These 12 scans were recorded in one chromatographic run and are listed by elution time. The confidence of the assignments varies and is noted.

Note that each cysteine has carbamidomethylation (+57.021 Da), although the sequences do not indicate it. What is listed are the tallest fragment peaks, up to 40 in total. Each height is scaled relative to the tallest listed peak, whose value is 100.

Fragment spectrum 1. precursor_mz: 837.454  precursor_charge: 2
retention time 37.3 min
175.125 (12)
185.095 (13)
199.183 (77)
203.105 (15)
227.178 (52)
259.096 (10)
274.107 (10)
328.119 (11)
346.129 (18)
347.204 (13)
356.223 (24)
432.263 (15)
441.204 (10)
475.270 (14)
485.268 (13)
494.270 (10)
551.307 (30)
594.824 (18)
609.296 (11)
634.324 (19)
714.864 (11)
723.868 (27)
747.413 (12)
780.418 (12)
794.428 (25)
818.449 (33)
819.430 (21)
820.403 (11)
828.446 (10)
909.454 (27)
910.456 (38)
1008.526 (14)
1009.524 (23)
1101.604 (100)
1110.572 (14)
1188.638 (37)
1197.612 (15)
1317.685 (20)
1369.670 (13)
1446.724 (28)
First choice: IIEESPSVAISDKER selected as M+1 (prob. 99%)
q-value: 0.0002
Species: Carnobacterium maltaromaticum
Peak labels:
  185.095 SP internal
  199.183 a2
  227.178 b2
  259.096 EE internal
  328.119 EES-H2O internal
  346.129 EES internal
  356.223 b3
  432.263 y3
  485.268 b4
  494.270 y9-NH3++
  551.307 y10++
  594.824 y11++
  634.324 y5
  714.864 y13-H2O++
  723.868 y13++
  747.413 y6
  780.418 y14++
  818.449 y7
  828.446 p-NH3++
  1101.604 y10
  1188.638 y11
  1317.685 y12
  1446.724 y13

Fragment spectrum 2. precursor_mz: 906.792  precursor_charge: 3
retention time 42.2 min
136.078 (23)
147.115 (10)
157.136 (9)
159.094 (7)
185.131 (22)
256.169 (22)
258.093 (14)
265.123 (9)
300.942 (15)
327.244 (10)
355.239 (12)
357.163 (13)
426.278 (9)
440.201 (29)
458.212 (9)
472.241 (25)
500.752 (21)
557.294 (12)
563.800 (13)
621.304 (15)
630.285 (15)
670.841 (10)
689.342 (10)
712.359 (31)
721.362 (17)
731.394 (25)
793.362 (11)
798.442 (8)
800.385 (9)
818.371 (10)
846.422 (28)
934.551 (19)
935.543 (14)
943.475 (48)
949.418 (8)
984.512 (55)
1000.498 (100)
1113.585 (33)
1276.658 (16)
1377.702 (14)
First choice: IAAVAKEDGEPCVTYIGPN[+0.9840]GAGHYVK selected as M+1 (prob. 90%)
Peak labels:
  136.078 Y immonium
  147.115 y1
  157.136 a2
  185.131 b2
  256.169 b3
  258.093 PC internal
  265.123 TY internal
  327.244 a4
  355.239 b4
  357.163 PCV internal
  426.278 b5
  458.212 PCVT internal
  472.241 y9++
  500.752 y10++
  557.294 y11++
  621.304 b12++
  670.841 b13++
  712.359 b14-H2O++
  721.362 b14++
  731.394 y7
  798.442 b8
  846.422 y8
  943.475 y9
  984.512 b10
  1000.498 y10
  1113.585 y11
  1276.658 y12
  1377.702 y13

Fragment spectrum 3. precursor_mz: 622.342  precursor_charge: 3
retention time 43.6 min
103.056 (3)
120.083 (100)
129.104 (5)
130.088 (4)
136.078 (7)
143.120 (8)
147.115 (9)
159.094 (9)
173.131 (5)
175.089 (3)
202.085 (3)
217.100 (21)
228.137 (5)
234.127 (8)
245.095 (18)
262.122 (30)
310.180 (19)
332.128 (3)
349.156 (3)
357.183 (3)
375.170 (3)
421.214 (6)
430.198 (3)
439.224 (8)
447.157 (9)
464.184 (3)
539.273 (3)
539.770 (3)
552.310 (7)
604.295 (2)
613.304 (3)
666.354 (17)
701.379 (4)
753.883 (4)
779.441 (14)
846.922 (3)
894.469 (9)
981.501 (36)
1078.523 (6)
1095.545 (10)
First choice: SLYVYTTTGTRPYLTK selected as M+1 (prob. 45%); else another sequence or form (prob. 55%)
Peak labels:
  130.088 y1-NH3
  136.078 Y immonium
  147.115 y1
  173.131 a2
  613.304 b11-H2O++
  701.379 y12++

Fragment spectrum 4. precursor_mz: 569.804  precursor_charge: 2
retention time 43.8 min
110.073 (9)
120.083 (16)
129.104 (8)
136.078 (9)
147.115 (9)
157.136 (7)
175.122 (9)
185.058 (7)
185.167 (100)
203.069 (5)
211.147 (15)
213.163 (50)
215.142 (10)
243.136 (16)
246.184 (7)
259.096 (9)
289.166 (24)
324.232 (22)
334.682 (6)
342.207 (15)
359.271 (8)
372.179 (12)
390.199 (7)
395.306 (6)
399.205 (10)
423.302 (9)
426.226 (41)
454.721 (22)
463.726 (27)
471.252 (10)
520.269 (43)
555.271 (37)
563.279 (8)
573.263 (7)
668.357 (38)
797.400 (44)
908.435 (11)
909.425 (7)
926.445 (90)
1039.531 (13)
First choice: VLEELEHGGR (prob. 99%)
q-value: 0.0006
Species: Carnobacterium maltaromaticum
Peak labels:
  110.073 H immonium
  175.122 y1
  185.167 a2
  213.163 b2
  215.142 LE-CO internal
  243.136 LE internal
  259.096 EE internal
  289.166 y3
  334.682 y6++
  342.207 b3
  372.179 LEE internal
  390.199 y7-H2O++
  399.205 y7++
  426.226 y4
  454.721 y8-H2O++
  463.726 y8++
  471.252 b4
  520.269 y9++
  555.271 y5
  668.357 y6
  797.400 y7
  908.435 y8-H2O
  909.425 y8-NH3
  926.445 y8
  1039.531 y9

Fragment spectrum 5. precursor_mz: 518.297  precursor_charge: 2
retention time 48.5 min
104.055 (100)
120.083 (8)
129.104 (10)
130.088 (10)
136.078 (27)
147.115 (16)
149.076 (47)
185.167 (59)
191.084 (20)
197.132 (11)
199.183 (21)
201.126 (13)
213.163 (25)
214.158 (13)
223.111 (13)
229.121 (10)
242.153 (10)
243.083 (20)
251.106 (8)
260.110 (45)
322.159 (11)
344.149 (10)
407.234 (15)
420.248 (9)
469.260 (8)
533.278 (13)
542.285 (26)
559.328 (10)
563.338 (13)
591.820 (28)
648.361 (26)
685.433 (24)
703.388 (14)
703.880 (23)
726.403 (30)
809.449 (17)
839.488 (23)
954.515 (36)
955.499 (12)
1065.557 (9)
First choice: YWPVTQLK selected as M+1 (prob. 45%); else another sequence or form (prob. 55%)
Peak labels:
  130.088 y1-NH3
  136.078 Y immonium
  147.115 y1
  322.159 a2
  685.433 y6

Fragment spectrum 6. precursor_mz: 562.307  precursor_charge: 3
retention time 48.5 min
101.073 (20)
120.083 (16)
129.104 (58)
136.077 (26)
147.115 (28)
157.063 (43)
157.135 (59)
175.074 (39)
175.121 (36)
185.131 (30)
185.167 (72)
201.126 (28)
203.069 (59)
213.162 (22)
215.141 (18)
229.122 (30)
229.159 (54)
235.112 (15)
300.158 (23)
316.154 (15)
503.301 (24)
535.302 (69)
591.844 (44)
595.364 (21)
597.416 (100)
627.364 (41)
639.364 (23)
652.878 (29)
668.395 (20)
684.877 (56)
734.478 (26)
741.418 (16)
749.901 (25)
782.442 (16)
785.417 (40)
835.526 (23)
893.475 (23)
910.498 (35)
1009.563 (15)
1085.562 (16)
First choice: SDLDALSM[+15.9949]THPILVR selected as M+1 (prob. 99%)
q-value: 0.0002
Species: Carnobacterium maltaromaticum
Peak labels:
  175.074 a2
  175.121 y1
  203.069 b2
  300.158 LDA internal
  316.154 b3
  503.301 y9-CH4SO++
  535.302 y9++
  591.844 y10++
  595.364 y11-CH4SO++
  597.416 y5
  627.364 y11++
  652.878 y12-CH4SO++
  684.877 y12++
  734.478 y6
  741.418 y13++
  835.526 y7

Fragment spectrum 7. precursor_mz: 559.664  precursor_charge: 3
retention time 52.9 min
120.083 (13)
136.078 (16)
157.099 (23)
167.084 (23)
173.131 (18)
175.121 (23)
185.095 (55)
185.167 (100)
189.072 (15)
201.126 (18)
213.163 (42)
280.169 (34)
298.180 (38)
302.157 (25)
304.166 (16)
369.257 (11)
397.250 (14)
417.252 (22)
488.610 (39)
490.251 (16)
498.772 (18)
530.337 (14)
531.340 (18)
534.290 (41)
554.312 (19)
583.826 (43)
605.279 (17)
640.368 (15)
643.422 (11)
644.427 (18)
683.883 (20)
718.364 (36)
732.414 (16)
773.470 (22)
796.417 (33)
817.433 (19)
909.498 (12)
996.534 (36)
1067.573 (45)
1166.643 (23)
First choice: IVPSIVASINQHLER selected as M+1 (prob. 99%)
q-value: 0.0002
Species: Carnobacterium maltaromaticum
Peak labels:
  157.099 PS-CO internal
  167.084 PS-H2O internal
  173.131 SI-CO internal
  175.121 y1
  185.095 PS internal
  185.167 a2
  201.126 SI internal
  213.163 b2
  280.169 PSI-H2O internal
  298.180 PSI internal
  304.166 y2
  369.257 a4
  397.250 b4
  417.252 y3
  488.610 y13+++
  498.772 y8++
  534.290 y9++
  554.312 y4
  583.826 y10++
  640.368 y11++
  683.883 y12++
  732.414 y13++
  796.417 y6
  909.498 y7
  996.534 y8
  1067.573 y9
  1166.643 y10

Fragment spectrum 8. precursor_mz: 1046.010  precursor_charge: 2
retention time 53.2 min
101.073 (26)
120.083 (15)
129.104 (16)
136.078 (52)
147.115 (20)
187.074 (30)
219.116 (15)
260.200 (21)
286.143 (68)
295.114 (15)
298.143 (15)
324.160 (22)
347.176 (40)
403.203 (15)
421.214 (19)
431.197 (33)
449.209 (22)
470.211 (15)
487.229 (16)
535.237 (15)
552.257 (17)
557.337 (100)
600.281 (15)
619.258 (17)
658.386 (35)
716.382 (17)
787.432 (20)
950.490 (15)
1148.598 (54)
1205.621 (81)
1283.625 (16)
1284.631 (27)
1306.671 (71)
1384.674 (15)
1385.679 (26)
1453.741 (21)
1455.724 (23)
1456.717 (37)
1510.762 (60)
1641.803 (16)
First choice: EGVYMGFTGPTYETPAEIK selected as M+1 (prob. 99%)
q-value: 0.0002
Species: Carnobacterium maltaromaticum
Peak labels:
  120.083 F immonium
  129.104 y1-H2O
  136.078 Y immonium
  147.115 y1
  187.074 b2
  260.200 y2
  286.143 b3
  295.114 YM internal
  298.143 PAE internal
  403.203 FTGP internal
  421.214 a4
  431.197 b4-H2O
  449.209 b4
  557.337 y5
  619.258 b6-H2O
  658.386 y6
  787.432 y7
  950.490 y8
  1148.598 y10
  1205.621 y11
  1306.671 y12
  1453.741 y13
  1510.762 y14
  1641.803 y15

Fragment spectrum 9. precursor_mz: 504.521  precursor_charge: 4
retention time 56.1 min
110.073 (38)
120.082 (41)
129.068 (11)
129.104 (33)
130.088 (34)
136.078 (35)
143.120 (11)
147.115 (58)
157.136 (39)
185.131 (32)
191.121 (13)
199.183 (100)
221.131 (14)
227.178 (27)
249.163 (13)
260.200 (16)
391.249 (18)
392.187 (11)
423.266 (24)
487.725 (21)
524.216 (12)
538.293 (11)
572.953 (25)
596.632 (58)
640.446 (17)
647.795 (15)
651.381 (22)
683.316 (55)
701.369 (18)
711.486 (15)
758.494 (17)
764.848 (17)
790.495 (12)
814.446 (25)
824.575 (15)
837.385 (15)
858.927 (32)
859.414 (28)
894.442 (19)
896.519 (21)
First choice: ILAGEEHALEHYLDYLK selected as M+1 (prob. 99%)
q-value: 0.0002
Species: Carnobacterium maltaromaticum
Peak labels:
  110.073 H immonium
  129.068 AG internal
  129.104 y1-H2O
  130.088 y1-NH3
  136.078 Y immonium
  147.115 y1
  157.136 LA-CO internal
  185.131 LA internal
  199.183 a2
  227.178 b2
  260.200 y2
  392.187 YLD internal
  423.266 y3
  538.293 y4
  572.953 y14+++
  596.632 y15+++
  651.381 y5
  701.369 y11++
  814.446 y6
  858.927 y14++
  894.442 y15++

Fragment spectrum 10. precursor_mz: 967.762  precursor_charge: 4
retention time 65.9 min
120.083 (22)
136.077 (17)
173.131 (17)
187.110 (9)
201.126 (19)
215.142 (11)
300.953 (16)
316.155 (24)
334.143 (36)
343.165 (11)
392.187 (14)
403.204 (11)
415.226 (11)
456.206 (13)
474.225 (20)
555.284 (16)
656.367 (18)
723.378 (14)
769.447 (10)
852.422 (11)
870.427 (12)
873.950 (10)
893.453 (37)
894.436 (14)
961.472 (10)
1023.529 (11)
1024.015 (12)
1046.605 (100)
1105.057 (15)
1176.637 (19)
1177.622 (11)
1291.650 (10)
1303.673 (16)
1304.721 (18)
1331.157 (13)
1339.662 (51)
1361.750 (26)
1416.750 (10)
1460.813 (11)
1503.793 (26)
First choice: SLDVQILGYSIPSDGLYDAIIDWQSNHHQLNLNK selected as M+1 (prob. 90%)
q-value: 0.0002
Species: Carnobacterium maltaromaticum
Peak labels:
  136.077 Y immonium
  173.131 a2
  201.126 b2
  316.155 b3
  343.165 DVQ internal
  392.187 LYD internal
  415.226 b4
  656.367 b6
  769.447 b7
  873.950 y14++
  893.453 y23+++
  1023.529 y17++
  1105.057 y18++
  1331.157 y23-NH3++
  1339.662 y23++

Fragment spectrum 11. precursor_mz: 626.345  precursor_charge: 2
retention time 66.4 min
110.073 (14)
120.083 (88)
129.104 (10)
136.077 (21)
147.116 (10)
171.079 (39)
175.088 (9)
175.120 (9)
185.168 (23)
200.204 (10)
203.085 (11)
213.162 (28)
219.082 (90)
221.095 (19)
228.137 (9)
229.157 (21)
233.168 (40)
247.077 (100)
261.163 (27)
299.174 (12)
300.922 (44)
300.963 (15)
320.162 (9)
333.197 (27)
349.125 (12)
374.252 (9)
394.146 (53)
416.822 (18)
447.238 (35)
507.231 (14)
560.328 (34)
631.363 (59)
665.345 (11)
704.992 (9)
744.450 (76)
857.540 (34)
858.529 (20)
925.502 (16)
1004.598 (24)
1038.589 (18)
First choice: DMFLLALNWK selected as M+1 (prob. 99%)
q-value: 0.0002
Species: Carnobacterium maltaromaticum
Peak labels:
  120.083 F immonium
  129.104 y1-H2O
  147.116 y1
  219.082 a2
  228.137 LN internal
  233.168 FL-CO internal
  247.077 b2
  261.163 FL internal
  299.174 ALN internal
  333.197 y2
  394.146 b3
  447.238 y3
  507.231 b4
  560.328 y4
  631.363 y5
  744.450 y6
  857.540 y7
  1004.598 y8

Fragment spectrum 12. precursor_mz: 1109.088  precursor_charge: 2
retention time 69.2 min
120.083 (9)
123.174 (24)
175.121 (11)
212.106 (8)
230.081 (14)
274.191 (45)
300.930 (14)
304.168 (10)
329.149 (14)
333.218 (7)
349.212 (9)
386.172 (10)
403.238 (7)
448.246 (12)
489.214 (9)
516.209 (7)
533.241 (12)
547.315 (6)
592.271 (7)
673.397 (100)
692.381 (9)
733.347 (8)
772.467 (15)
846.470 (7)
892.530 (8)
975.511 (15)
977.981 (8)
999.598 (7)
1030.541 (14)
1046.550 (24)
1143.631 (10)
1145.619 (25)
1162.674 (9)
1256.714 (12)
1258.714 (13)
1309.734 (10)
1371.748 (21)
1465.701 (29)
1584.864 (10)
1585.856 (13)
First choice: NDVGFVFQFYNLVPNLTTK selected as M+1 (prob. 98%)
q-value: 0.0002
Species: Carnobacterium maltaromaticum
Peak labels:
  120.083 F immonium
  212.106 PN internal
  230.081 b2
  304.168 VGF internal
  329.149 b3
  349.212 y3
  386.172 b4
  403.238 VGFV internal
  533.241 b5
  673.397 y6
  772.467 y7
  999.598 y9
  1309.734 y11
  1584.864 y13
  1585.856 y13 iso1

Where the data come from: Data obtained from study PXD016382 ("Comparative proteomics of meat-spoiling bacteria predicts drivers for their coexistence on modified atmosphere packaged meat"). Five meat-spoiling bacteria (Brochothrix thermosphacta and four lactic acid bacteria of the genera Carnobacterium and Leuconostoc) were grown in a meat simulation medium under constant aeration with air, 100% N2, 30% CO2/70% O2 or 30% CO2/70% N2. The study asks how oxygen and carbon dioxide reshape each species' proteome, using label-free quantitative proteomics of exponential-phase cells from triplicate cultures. Cells lysed in 8 M urea by bead beating, reduced (DTT), alkylated (chloroacetamide), trypsin digested, desalted; nanoLC C18 50 min gradient on Q Exactive HF-X, DDA, HCD, positive mode, label-free quantification. Recorded for this sample: material: bacterial cells; medium: meat simulation medium; time: exponential growth phase. The protein sample was treated with trypsin for digestion. Mass spectrometer Q Exactive HF-X, fragmentation HCD.